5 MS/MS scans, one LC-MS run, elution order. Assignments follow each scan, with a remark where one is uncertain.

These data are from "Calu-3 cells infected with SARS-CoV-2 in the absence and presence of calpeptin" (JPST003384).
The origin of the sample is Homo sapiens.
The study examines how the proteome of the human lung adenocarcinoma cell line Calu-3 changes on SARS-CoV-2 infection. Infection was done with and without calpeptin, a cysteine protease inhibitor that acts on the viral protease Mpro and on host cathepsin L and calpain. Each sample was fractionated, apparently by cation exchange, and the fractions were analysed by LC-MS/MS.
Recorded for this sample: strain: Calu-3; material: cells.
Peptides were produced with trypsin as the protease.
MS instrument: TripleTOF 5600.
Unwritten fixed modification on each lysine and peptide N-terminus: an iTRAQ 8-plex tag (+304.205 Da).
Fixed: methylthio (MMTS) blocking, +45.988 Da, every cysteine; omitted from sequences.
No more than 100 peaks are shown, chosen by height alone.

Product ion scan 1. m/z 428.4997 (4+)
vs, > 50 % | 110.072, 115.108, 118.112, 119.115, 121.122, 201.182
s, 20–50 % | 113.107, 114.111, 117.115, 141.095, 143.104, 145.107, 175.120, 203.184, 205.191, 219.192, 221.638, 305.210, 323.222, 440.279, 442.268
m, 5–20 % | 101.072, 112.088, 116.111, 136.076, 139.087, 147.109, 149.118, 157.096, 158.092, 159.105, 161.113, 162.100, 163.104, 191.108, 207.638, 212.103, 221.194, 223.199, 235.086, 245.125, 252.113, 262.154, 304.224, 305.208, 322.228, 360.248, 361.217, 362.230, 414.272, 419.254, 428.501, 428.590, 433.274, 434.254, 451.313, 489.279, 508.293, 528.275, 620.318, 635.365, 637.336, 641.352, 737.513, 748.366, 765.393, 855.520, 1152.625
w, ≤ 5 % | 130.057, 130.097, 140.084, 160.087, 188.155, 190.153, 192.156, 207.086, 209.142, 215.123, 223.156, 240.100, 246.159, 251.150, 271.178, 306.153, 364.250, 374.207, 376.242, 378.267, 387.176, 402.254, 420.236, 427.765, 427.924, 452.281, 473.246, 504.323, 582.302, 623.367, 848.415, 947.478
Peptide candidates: unassigned

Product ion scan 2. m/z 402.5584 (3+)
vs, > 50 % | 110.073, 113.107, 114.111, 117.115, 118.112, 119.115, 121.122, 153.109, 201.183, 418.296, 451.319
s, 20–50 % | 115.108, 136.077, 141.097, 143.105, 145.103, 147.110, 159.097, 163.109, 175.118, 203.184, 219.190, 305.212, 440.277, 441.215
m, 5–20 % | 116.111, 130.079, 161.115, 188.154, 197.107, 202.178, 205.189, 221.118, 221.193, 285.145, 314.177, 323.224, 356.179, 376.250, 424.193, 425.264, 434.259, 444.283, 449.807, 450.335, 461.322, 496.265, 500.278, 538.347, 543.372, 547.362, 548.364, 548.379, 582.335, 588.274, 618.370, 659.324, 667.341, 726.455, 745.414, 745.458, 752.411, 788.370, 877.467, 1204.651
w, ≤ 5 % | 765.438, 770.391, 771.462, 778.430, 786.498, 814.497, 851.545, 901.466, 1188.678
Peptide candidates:
- LEAFHER (confidence 50%)
- other (confidence 50%)
Fragment ions:
- 110.073: imm(H)
- 113.107: reporter
- 114.111: reporter
- 115.108: reporter
- 116.111: reporter
- 117.115: reporter
- 118.112: reporter
- 119.115: reporter
- 121.122: reporter
- 175.118: y1
- 221.118: y3++
- 305.212: intact tag
- 418.296: b1
- 424.193: y3-NH3
- 441.215: y3
- 588.274: y4
- 618.370: b3
- 659.324: y5
- 765.438: b4
- 788.370: y6

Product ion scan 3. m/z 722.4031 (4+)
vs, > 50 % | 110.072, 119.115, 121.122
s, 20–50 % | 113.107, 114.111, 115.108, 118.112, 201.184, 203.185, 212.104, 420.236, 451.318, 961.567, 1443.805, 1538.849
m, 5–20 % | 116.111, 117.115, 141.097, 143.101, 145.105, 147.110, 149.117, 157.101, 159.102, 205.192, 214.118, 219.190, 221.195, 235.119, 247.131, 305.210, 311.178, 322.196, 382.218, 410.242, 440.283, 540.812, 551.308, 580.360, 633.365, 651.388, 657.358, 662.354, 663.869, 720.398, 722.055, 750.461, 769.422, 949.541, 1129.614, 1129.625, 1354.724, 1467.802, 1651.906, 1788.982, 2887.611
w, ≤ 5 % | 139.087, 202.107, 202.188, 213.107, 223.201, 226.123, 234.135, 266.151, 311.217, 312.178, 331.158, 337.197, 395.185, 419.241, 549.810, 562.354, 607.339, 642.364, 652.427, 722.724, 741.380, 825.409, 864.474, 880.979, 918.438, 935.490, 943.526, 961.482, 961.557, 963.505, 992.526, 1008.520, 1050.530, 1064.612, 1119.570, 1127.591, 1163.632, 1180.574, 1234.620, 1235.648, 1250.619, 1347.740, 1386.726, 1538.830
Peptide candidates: no reliable match

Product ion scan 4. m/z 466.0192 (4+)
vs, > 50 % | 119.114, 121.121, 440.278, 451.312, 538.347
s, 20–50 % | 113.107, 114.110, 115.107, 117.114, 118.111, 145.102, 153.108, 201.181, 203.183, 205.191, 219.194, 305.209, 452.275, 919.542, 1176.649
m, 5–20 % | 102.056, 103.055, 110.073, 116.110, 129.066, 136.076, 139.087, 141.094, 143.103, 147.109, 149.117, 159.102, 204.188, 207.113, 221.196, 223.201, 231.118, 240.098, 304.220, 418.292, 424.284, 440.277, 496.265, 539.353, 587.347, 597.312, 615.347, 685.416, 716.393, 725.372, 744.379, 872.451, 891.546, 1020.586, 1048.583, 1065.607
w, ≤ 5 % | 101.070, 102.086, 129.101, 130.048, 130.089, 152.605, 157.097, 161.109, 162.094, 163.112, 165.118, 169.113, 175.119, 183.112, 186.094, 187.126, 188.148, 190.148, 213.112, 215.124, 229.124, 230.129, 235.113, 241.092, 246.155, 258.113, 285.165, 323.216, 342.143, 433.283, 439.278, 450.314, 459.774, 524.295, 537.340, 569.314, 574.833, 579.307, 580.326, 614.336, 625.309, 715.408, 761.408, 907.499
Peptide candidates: none found

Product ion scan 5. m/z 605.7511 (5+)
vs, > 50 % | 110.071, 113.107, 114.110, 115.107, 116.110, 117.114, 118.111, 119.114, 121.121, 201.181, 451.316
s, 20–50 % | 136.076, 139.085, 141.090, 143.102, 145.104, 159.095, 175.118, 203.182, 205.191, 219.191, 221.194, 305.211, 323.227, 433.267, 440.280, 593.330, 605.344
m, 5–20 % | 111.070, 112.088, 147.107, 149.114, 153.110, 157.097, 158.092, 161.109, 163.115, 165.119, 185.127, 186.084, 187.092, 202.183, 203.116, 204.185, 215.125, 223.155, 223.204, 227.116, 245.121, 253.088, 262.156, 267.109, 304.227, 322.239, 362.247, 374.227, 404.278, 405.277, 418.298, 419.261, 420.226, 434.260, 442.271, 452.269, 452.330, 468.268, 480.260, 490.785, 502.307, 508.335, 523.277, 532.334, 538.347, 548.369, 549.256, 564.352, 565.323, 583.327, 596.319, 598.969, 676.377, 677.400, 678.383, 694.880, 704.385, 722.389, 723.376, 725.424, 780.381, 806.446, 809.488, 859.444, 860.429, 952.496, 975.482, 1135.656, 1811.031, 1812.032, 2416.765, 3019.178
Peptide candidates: unassigned